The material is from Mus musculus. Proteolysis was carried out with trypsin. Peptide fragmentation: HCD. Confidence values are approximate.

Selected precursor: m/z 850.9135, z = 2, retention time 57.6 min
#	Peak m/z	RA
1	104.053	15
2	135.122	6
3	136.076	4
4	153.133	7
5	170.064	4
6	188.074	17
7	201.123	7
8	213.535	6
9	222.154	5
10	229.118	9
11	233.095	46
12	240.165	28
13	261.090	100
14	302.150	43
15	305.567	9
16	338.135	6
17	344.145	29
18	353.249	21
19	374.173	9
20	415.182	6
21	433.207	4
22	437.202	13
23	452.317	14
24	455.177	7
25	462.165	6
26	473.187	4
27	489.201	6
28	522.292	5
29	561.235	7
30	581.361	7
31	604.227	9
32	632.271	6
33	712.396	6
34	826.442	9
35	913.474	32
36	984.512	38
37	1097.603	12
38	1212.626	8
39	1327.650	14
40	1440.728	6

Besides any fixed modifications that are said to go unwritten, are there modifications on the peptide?
Affirmative: a heavy SILAC label on K15.

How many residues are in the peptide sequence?
Residues: 15.

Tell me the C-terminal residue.
Lysine (K)

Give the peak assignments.
y1	153.133
y2	240.165
y3	353.249
y4	452.317
y5	581.361
y6	712.396
y7	826.442
y8	913.474
y9	984.512
y10	1097.603
y11	1212.626
y12	1327.650
y13	1440.728
b2	261.090
b3	374.173
b4	489.201
b5	604.227
y1-H2O	135.122
y2-H2O	222.154
a2	233.095
int IS	201.123
int ID	229.118
int IDD	344.145
int DDLA	415.182
int SNME	462.165
int EIDD	473.187
imm(M)	104.053

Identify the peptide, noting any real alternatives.
#1 MEIDDLASNMEVISK[Label:13C(6)] (99%)

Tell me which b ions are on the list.
b2, b3, b4 and b5.